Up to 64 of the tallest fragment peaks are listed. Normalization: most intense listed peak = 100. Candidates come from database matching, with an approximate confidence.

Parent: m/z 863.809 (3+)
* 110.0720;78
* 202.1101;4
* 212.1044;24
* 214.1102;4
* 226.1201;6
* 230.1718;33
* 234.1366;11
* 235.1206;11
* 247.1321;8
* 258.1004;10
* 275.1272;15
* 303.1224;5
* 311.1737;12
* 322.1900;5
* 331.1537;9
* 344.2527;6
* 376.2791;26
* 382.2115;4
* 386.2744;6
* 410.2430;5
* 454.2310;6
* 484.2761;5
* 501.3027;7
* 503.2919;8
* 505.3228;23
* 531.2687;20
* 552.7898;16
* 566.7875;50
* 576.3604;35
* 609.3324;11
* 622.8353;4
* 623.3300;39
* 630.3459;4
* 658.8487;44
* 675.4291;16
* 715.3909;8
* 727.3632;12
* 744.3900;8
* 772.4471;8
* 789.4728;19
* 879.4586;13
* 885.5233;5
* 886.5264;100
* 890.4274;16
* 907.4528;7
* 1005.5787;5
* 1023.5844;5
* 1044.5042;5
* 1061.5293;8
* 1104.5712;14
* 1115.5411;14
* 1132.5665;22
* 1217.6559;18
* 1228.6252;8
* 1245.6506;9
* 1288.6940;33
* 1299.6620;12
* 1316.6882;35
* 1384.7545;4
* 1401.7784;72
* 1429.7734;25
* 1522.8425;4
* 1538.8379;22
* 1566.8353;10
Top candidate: [TMT6plex]-RDQ[Deamidated]NYPGAIAIHHPNVAEK[TMT6plex]
Probability: 75%
Runners-up: [TMT6plex]-RDQN[Deamidated]YPGAIAIHHPNVAEK[TMT6plex] [25%]
Protein's organism: Achromobacter lyticus
Neutral mass: 2588.405 Da
Ion assignments (top candidate): 886.5264 -> y6, 110.0720 -> imm H, 1401.7784 -> a11, 566.7875 -> b8(2+), 658.8487 -> b10(2+), 623.3300 -> b9(2+), 576.3604 -> y3, 1316.6882 -> b10, 230.1718 -> whole tag, 1288.6940 -> a10, 376.2791 -> y1, 1429.7734 -> b11, 212.1044 -> int PN, 505.3228 -> y2, 1538.8379 -> a12, 1132.5665 -> b8, 531.2687 -> b7(2+), 789.4728 -> y5, 1217.6559 -> a9, 890.4274 -> b5-NH3, 675.4291 -> y4, 275.1272 -> int HH, 1104.5712 -> a8, 1115.5411 -> b8-NH3, 879.4586 -> a5, 1299.6620 -> b10-NH3, 311.1737 -> int PNV, 727.3632 -> b4-NH3, 235.1206 -> int HP, 1566.8353 -> b12, 1245.6506 -> b9, 247.1321 -> int HH-CO, 772.4471 -> y5-NH3, 1228.6252 -> b9-NH3, 503.2919 -> y7-H2O(2+), 1061.5293 -> b7, 715.3909 -> b11(2+), 744.3900 -> b4, 907.4528 -> b5, 501.3027 -> b2, 226.1201 -> int PGA, 454.2310 -> b5(2+), 386.2744 -> b1, 484.2761 -> b2-NH3, 410.2430 -> int PGAIA, 1023.5844 -> y7, 322.1900 -> int AIH, 1044.5042 -> b7-NH3, 1005.5787 -> y7-H2O, 382.2115 -> int PNVA, 630.3459 -> b3

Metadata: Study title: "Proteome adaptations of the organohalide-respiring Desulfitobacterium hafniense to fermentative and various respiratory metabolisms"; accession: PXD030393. Origin (species): Desulfitobacterium hafniense DCB-2. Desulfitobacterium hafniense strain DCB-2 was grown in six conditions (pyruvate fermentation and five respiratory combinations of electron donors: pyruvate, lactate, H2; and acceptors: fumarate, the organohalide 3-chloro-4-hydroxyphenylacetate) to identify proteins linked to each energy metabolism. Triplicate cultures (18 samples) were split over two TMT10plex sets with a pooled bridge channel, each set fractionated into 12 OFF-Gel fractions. Experimental condition: strain: DCB-2; material: cells; extract: OFF-Gel peptide fraction; fraction: 07. Peptides were produced with trypsin as the protease. The mass spectrometer used was Orbitrap Fusion Lumos, with HCD as the fragmentation method.